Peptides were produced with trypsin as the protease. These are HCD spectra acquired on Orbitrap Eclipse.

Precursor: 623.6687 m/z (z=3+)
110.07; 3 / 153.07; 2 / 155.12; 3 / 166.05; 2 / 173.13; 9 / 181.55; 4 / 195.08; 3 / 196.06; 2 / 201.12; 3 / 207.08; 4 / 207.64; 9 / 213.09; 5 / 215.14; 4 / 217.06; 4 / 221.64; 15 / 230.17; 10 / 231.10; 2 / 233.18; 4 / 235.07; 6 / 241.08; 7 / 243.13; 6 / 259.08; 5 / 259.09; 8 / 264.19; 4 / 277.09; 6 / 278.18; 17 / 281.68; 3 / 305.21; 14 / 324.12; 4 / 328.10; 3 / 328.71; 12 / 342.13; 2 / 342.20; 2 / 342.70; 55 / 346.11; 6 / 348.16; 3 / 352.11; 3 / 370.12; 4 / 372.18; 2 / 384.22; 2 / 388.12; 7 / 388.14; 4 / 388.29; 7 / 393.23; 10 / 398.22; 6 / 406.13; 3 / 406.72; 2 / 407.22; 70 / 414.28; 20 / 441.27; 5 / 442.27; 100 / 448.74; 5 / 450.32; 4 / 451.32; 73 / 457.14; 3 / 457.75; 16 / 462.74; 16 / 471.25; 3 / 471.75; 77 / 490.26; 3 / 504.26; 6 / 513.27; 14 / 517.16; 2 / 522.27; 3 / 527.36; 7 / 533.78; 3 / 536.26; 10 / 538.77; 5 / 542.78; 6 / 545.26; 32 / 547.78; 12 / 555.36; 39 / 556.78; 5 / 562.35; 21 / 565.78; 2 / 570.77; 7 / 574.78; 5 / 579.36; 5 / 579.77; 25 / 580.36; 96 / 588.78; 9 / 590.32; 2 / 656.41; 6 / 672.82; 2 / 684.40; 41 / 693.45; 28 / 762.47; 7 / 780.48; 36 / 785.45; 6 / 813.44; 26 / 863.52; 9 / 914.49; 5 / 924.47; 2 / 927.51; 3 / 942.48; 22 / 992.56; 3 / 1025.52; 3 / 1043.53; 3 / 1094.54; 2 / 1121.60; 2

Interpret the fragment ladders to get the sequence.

From precursor m/z 623.6687 and charge 3+, the neutral mass comes to 1867.984 Da.

Reading from the C-terminal end, the y series starts at water plus a proton (19.018):
y1 451.32: +432.30 = K(+304.21)
y2 580.36: +129.04 = E
y3 693.45: +113.09 = L/I
y4 780.48: +87.03 = S
y5 927.51: +147.03 = M(+15.99)
Mass difference, last y ion to MH+: 941.48 = residues left unassigned

b ladder (N-terminus first), start = proton (1.007):
b1 442.27: +441.26 = H with the terminal +304.21
b2 555.36: +113.09 = L/I
b3 684.40: +129.04 = E
b4 813.44: +129.04 = E
b5 942.48: +129.04 = E

The matching peptide is (+304.21)-HLEEEM(+15.99)SLEK(+304.21); 1867.985 Da is its calculated mass. Caveat: nothing in these steps tells L from I.

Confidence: 99%
Matched peaks: imm. H 110.07, int. SL-28 173.13, int. SL 201.12, int. M(+15.99)S-28 207.08, int. LE-28 215.14, int. M(+15.99)S-18 217.06, b(1)^2 221.64, int. EE-28 231.10, int. M(+15.99)S 235.07, int. EE-18 241.08, int. LE 243.13, int. EM(+15.99)-18 259.08, int. EE 259.09, int. EM(+15.99) 277.09, b(2)^2 278.18, y(2)-18^2 281.68, tag ion 305.21, b(3)^2 342.70, int. M(+15.99)SL 348.16, int. EEE-18 370.12, int. LEE 372.18, int. EEM(+15.99)-18 388.12, int. EEE 388.14, b(4)-18^2 398.22, int. EEM(+15.99) 406.13, b(4)^2 407.22, a(1) 414.28, b(1) 442.27, y(1) 451.32, b(5)-18^2 462.74, b(5)^2 471.75, a(2) 527.36, b(6)-18^2 536.26, b(6)^2 545.26, b(2) 555.36, y(2)-18 562.35, b(7)-18^2 579.77, y(2) 580.36, b(7)^2 588.78, a(3) 656.41, b(3) 684.40, y(3) 693.45, y(4)-18 762.47, y(4) 780.48, a(4) 785.45, b(4) 813.44, y(5)-64 863.52, a(5) 914.49, b(5)-18 924.47, y(5) 927.51, b(5) 942.48, y(6)-64 992.56, b(6)-64 1025.52, y(7)-64 1121.60